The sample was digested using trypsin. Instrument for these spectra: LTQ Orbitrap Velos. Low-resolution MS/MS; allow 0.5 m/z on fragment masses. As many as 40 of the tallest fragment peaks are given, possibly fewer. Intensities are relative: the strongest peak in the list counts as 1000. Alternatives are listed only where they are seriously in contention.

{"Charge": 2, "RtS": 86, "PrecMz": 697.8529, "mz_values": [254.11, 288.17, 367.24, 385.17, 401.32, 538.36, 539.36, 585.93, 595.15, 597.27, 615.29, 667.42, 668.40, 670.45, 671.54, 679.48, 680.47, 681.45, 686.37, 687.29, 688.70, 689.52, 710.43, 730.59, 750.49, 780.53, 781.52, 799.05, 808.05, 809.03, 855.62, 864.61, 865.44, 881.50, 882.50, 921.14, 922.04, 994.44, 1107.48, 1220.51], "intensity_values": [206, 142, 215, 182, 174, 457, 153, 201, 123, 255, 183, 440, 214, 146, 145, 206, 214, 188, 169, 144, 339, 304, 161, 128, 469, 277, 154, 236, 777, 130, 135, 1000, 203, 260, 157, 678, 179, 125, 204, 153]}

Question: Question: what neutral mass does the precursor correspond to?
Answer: Take the m/z, subtract 1.00728, multiply what remains by 2, and you get 1393.691 Da.

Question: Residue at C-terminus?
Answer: Arginine, written R.

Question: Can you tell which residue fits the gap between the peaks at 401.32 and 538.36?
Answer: The gap comes to 137.04. The residue that fits is histidine (H), residue mass 137.06.

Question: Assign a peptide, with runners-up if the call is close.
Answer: [Gln->pyro-Glu]-QLC[Carbamidomethyl]ETLEHLIR
Match confidence: near certain
Lower-ranked matches: n/a

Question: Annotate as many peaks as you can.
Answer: y2 288.17; b3-H2O 367.24; b3 385.17; y3 401.32; y4 538.36; y4 isotope 539.36; y9 2+ 585.93; b5-H2O 597.27; b5 615.29; y5 667.42; y5 isotope 668.40; parent-H2O 2+ 688.70; b6-H2O 710.43; y6 780.53; y6 isotope 781.52; y7 881.50; y7 isotope 882.50; b8 994.44; b9 1107.48; b10 1220.51

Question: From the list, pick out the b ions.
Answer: b3, b5, b8, b9 and b10.

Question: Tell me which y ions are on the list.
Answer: y2, y3, y4, y5, y6, y7 and y9.